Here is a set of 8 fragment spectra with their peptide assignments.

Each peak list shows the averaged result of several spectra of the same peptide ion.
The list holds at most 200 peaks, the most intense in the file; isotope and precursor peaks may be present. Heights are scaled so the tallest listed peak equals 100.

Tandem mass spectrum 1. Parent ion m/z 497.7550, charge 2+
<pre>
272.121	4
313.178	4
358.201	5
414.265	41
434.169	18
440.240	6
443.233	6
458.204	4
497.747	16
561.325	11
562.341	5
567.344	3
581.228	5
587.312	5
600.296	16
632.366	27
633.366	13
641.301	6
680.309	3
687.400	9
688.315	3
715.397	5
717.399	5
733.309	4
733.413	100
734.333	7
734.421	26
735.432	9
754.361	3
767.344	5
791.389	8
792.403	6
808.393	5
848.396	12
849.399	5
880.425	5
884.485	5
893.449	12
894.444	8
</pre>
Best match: TC(+57.02)TAFPAVK, 99%
Molecular formula: C44H71N11O13S
Matched peaks:
| m/z | ion |
|---|---|
| 358.201 | y7-H2O^2 |
| 414.265 | y4 |
| 434.169 | b4 |
| 497.747 | precursor^2 |
| 561.325 | y5 |
| 581.228 | b5 |
| 632.366 | y6 |
| 633.366 | y6 iso1 |
| 715.397 | y7-H2O |
| 733.413 | y7 |
| 734.421 | y7 iso1 |
| 735.432 | y7 iso2 |
| 848.396 | b8 |
| 849.399 | b8 iso1 |
| 893.449 | y8 |
| 894.444 | y8 iso1 |

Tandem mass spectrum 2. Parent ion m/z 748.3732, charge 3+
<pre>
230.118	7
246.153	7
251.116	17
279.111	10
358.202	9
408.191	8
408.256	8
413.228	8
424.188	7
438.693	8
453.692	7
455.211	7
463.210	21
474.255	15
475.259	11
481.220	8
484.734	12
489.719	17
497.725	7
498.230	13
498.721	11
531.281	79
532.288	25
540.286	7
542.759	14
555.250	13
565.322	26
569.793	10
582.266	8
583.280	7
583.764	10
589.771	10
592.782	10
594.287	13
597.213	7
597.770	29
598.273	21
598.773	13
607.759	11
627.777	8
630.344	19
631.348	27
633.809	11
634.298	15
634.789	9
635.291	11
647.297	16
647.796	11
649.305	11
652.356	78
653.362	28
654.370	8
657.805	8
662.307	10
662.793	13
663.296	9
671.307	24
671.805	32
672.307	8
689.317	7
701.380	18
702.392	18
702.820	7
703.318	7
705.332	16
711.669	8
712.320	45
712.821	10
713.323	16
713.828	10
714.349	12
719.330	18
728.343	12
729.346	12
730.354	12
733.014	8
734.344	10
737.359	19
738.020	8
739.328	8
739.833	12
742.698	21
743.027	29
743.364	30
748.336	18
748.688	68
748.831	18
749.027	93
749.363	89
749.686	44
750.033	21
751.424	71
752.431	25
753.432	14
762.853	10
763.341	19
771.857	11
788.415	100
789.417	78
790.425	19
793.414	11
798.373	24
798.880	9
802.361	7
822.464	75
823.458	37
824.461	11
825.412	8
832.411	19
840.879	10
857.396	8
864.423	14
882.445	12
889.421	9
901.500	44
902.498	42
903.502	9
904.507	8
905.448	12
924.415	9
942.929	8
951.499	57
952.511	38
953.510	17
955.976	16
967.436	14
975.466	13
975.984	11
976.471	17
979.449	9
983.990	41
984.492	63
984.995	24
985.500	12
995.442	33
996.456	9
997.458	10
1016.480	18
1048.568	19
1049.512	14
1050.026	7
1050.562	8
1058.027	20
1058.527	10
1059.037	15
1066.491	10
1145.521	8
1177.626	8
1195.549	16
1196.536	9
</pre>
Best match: TNHAVADGTGAAQ(+0.98)FLSAVGDLAR, 99%
Molecular formula: C95H151N29O34
Matched peaks:
| m/z | ion |
|---|---|
| 246.153 | y2 |
| 424.188 | b4 |
| 453.692 | b10-H2O^2 |
| 474.255 | y4 |
| 489.719 | b11-NH3^2 |
| 498.230 | b11^2 |
| 531.281 | y5 |
| 532.288 | y5 iso1 |
| 589.771 | b13-NH3^2 |
| 594.287 | b6 |
| 630.344 | y6 |
| 662.793 | b14-H2O^2 |
| 663.296 | b14-H2O^2 iso1 |
| 671.805 | b14^2 |
| 672.307 | b14^2 iso1 |
| 701.380 | y7 |
| 719.330 | b15-H2O^2 |
| 728.343 | b15^2 |
| 742.698 | precursor-NH3^3 |
| 743.027 | precursor-NH3^3 iso1 |
| 743.364 | precursor-NH3^3 iso2 |
| 762.853 | b16-H2O^2 |
| 763.341 | b16-NH3^2 |
| 771.857 | b16^2 |
| 788.415 | y8 |
| 789.417 | y8 iso1 |
| 790.425 | y8 iso2 |
| 798.373 | b17-H2O^2 |
| 798.880 | b17-H2O^2 iso1 |
| 825.412 | y17^2 |
| 901.500 | y9 |
| 902.498 | y9 iso1 |
| 903.502 | y9 iso2 |
| 904.507 | y9 iso3 |
| 924.415 | b10 |
| 942.929 | b20^2 |
| 967.436 | a11 |
| 995.442 | b11 |
| 996.456 | b11 iso1 |
| 997.458 | b11 iso2 |
| 1048.568 | y10 |
| 1066.491 | b12 |
| 1177.626 | y11 |
| 1195.549 | b13 |
| 1196.536 | b13 iso1 |

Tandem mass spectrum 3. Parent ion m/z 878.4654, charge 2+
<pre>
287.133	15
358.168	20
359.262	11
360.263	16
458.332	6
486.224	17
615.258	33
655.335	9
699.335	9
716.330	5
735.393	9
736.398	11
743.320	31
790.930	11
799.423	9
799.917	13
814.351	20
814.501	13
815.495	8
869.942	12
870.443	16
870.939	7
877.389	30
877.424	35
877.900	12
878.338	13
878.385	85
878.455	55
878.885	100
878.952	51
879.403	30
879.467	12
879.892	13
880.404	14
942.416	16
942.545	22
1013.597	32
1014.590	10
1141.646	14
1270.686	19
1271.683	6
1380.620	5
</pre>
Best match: SAQAQEQAQEQVVVLK, 99%
Molecular formula: C74H126N22O27
Matched peaks:
| m/z | ion |
|---|---|
| 287.133 | b3 |
| 358.168 | b4 |
| 359.262 | y3 |
| 458.332 | y4 |
| 486.224 | b5 |
| 615.258 | b6 |
| 735.393 | y13^2 |
| 743.320 | b7 |
| 799.423 | y14^2 |
| 799.917 | y14^2 iso1 |
| 814.351 | b8 |
| 814.501 | y7 |
| 815.495 | y7 iso1 |
| 869.942 | precursor-NH3^2 |
| 870.443 | precursor-NH3^2 iso1 |
| 870.939 | precursor-NH3^2 iso2 |
| 878.455 | precursor^2 |
| 878.952 | precursor^2 iso1 |
| 879.467 | precursor^2 iso2 |
| 942.416 | b9 |
| 942.545 | y8 |
| 1013.597 | y9 |
| 1014.590 | y9 iso1 |
| 1141.646 | y10 |
| 1270.686 | y11 |
| 1271.683 | y11 iso1 |
| 1380.620 | b13-NH3 |

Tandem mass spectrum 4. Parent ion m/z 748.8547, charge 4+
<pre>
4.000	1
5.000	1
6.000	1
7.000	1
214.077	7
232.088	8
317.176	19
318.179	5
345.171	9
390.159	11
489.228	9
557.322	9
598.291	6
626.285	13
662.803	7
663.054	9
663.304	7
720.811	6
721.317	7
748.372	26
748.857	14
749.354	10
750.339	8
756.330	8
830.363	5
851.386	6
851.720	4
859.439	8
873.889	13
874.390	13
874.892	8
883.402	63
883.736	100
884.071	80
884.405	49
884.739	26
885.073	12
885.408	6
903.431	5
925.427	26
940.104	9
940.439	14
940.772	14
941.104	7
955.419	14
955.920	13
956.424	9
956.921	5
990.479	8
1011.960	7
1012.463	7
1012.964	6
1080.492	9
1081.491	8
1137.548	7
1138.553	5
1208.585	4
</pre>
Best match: SSGIPYEVHIYPGC(+57.02)SHAFMNTSPEALK, 90%
Molecular formula: C133H198N34O41S2
Matched peaks:
| m/z | ion |
|---|---|
| 214.077 | b3-H2O |
| 232.088 | b3 |
| 317.176 | a4 |
| 318.179 | a4 iso1 |
| 345.171 | b4 |
| 390.159 | PYE internal |
| 489.228 | PYEV internal |
| 557.322 | y5 |
| 626.285 | PYEVH internal |
| 859.439 | y8 |
| 873.889 | y16^2 |
| 874.390 | y16^2 iso1 |
| 874.892 | y16^2 iso2 |
| 883.402 | y23^3 |
| 883.736 | y23^3 iso1 |
| 884.071 | y23^3 iso2 |
| 884.405 | y23^3 iso3 |
| 940.104 | y25^3 |
| 940.439 | y25^3 iso1 |
| 940.772 | y25^3 iso2 |
| 941.104 | y25^3 iso3 |
| 955.419 | y17^2 |
| 955.920 | y17^2 iso1 |
| 956.424 | y17^2 iso2 |
| 956.921 | y17^2 iso3 |
| 990.479 | y9 |
| 1011.960 | y18^2 |
| 1012.463 | y18^2 iso1 |
| 1012.964 | y18^2 iso2 |
| 1080.492 | y19^2 |
| 1137.548 | y10 |
| 1138.553 | y10 iso1 |
| 1208.585 | y11 |

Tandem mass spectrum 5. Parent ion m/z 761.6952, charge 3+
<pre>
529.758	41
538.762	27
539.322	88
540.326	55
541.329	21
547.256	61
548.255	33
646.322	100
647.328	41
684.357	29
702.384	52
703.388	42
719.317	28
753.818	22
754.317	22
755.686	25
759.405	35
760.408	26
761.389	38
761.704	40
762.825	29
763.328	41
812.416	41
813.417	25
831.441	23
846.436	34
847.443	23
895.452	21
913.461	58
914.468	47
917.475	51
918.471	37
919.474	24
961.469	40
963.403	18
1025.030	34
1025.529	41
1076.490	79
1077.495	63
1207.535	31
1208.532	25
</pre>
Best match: RPIDTTQTYMDDSLVDWAR, 99%
Molecular formula: C98H151N27O34S
Matched peaks:
| m/z | ion |
|---|---|
| 529.758 | b9-H2O^2 |
| 538.762 | b9^2 |
| 547.256 | y4 |
| 548.255 | y4 iso1 |
| 646.322 | y5 |
| 647.328 | y5 iso1 |
| 684.357 | b6 |
| 719.317 | b12^2 |
| 753.818 | b13-H2O^2 |
| 754.317 | b13-H2O^2 iso1 |
| 755.686 | precursor-H2O^3 |
| 759.405 | y6 |
| 760.408 | y6 iso1 |
| 812.416 | b7 |
| 813.417 | b7 iso1 |
| 846.436 | y7 |
| 847.443 | y7 iso1 |
| 895.452 | b8-H2O |
| 913.461 | b8 |
| 914.468 | b8 iso1 |
| 961.469 | y8 |
| 1076.490 | y9 |
| 1077.495 | y9 iso1 |

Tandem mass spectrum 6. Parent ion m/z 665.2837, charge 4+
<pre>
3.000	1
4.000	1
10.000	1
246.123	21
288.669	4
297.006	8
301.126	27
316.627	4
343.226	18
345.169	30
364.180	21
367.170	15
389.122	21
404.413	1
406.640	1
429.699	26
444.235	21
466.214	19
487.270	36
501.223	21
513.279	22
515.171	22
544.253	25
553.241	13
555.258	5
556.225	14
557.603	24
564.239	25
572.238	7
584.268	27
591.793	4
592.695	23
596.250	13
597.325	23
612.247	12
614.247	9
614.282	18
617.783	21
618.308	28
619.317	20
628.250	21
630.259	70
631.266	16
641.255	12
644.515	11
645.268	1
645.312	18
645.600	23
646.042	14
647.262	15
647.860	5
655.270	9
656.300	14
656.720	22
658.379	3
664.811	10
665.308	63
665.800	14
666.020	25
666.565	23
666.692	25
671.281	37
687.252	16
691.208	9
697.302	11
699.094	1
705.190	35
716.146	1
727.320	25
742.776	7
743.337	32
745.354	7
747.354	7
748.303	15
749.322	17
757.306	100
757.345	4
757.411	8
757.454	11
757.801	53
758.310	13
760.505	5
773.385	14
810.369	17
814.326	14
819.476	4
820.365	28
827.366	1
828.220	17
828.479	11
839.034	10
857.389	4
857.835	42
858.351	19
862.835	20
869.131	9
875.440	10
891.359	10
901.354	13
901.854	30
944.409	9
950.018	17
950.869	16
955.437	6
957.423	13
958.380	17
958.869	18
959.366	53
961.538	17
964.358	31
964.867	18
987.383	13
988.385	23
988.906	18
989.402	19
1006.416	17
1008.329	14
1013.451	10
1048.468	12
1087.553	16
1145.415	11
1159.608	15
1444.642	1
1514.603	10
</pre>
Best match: SRPEC(+57.02)INSSNPYHEC(+57.02)TDYC(+57.02)LR, 90%
Molecular formula: C108H164N34O39S3
Matched peaks:
| m/z | ion |
|---|---|
| 564.239 | b10-H2O^2 |
| 572.238 | y13^3 |
| 612.247 | b5-H2O |
| 614.247 | PEC(+57.02)IN internal |
| 630.259 | b5 |
| 631.266 | b5 iso1 |
| 687.252 | PYHEC(+57.02) internal |
| 743.337 | b6 |
| 748.303 | y11-H2O^2 |
| 757.306 | y11^2 |
| 814.326 | y12^2 |
| 827.366 | y6 |
| 857.389 | b7 |
| 857.835 | y13^2 |
| 858.351 | y13^2 iso1 |
| 901.354 | y14^2 |
| 944.409 | b8 |
| 958.380 | y15^2 |
| 958.869 | y15^2 iso1 |
| 987.383 | y7 |
| 1006.416 | y16-NH3^2 |
| 1013.451 | b9-H2O |

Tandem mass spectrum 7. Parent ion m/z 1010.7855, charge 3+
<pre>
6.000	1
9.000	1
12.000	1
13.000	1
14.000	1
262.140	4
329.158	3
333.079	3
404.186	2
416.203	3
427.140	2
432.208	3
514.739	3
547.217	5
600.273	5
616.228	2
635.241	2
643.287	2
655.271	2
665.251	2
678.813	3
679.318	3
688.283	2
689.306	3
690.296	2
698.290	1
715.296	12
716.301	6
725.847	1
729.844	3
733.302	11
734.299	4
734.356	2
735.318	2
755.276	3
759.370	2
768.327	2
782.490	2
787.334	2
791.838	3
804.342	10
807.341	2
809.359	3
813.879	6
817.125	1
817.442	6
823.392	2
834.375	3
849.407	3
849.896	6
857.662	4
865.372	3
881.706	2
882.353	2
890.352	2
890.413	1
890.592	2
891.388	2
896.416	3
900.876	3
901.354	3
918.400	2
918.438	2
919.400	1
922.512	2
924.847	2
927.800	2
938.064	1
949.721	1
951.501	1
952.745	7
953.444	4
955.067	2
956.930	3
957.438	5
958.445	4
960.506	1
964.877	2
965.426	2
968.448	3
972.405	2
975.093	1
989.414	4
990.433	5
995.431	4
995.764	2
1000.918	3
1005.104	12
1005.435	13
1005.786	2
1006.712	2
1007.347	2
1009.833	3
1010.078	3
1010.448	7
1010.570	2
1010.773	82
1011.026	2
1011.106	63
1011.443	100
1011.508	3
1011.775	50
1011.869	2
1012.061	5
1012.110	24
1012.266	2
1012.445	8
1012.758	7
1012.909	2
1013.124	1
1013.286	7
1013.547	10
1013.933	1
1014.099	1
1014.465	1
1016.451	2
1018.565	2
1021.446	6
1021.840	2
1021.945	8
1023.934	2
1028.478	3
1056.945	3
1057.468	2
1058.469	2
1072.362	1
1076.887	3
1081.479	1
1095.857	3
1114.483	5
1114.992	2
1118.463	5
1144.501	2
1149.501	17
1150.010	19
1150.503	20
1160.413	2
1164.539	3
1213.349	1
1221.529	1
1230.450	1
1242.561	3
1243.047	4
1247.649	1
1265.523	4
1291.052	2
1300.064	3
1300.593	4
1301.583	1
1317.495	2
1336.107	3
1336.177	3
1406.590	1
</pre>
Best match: SSWADSVANAEESAPATAAAN(+0.98)GSVANHSNSR, 90%
Molecular formula: C122H188N40O51
Matched peaks:
| m/z | ion |
|---|---|
| 262.140 | y2 |
| 514.739 | y10^2 |
| 547.217 | b5 |
| 600.273 | y5 |
| 616.228 | b6-H2O |
| 643.287 | y13^2 |
| 678.813 | y14^2 |
| 679.318 | y14^2 iso1 |
| 715.296 | b7-H2O |
| 716.301 | b7-H2O iso1 |
| 733.302 | b7 |
| 734.299 | b7 iso1 |
| 768.327 | y7-NH3 |
| 804.342 | b8 |
| 901.354 | b9-NH3 |
| 918.400 | b9 |
| 919.400 | b9 iso1 |
| 952.745 | y29^3 |
| 953.444 | y9-H2O |
| 956.930 | y20^2 |
| 957.438 | y20^2 iso1 |
| 972.405 | b10-NH3 |
| 989.414 | b10 |
| 990.433 | b10 iso1 |
| 1005.104 | precursor-NH3^3 |
| 1005.435 | precursor-NH3^3 iso1 |
| 1005.786 | precursor-NH3^3 iso2 |
| 1010.773 | precursor^3 |
| 1011.106 | precursor^3 iso1 |
| 1011.443 | precursor^3 iso2 |
| 1011.775 | precursor^3 iso3 |
| 1012.909 | y21-NH3^2 |
| 1021.446 | y21^2 |
| 1021.945 | y21^2 iso1 |
| 1028.478 | y10 |
| 1056.945 | y22^2 |
| 1118.463 | b11 |
| 1149.501 | y24^2 |
| 1150.010 | y24^2 iso1 |
| 1150.503 | y24^2 iso2 |
| 1230.450 | b12-NH3 |
| 1242.561 | y26^2 |
| 1243.047 | y26^2 iso1 |
| 1291.052 | y27-H2O^2 |
| 1300.064 | y27^2 |
| 1317.495 | b13-NH3 |

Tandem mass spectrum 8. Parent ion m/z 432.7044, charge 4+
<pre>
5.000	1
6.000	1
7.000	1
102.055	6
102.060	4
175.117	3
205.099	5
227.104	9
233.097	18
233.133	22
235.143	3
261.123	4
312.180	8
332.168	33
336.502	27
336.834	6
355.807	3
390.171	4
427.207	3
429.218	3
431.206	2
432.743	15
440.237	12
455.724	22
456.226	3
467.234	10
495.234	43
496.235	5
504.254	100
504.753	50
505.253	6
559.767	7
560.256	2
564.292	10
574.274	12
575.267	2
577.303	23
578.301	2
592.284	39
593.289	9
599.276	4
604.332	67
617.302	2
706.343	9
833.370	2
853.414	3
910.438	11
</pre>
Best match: TMVYPEPGFEHQHR, 99%
Molecular formula: C77H110N22O22S
Matched peaks:
| m/z | ion |
|---|---|
| 102.055 | imm(E) |
| 175.117 | y1 |
| 205.099 | a2 |
| 227.104 | PE internal |
| 233.097 | b2 |
| 233.133 | YP-CO internal |
| 261.123 | YP internal |
| 312.180 | y2 |
| 332.168 | b3 |
| 336.502 | y8^3 |
| 336.834 | y8^3 iso1 |
| 390.171 | YPE internal |
| 427.207 | y6^2 |
| 440.237 | y3 |
| 455.724 | y7^2 |
| 456.226 | y7^2 iso1 |
| 467.234 | a4 |
| 495.234 | b4 |
| 496.235 | b4 iso1 |
| 504.254 | y8^2 |
| 504.753 | y8^2 iso1 |
| 505.253 | y8^2 iso2 |
| 559.767 | y9-H2O^2 |
| 564.292 | a5 |
| 574.274 | b5-H2O |
| 577.303 | y4 |
| 578.301 | y4 iso1 |
| 592.284 | b5 |
| 593.289 | b5 iso1 |
| 617.302 | y10^2 |
| 706.343 | y5 |
| 853.414 | y6 |
| 910.438 | y7 |

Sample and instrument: The specimen is from Zea mays. Peptide fragmentation: CID.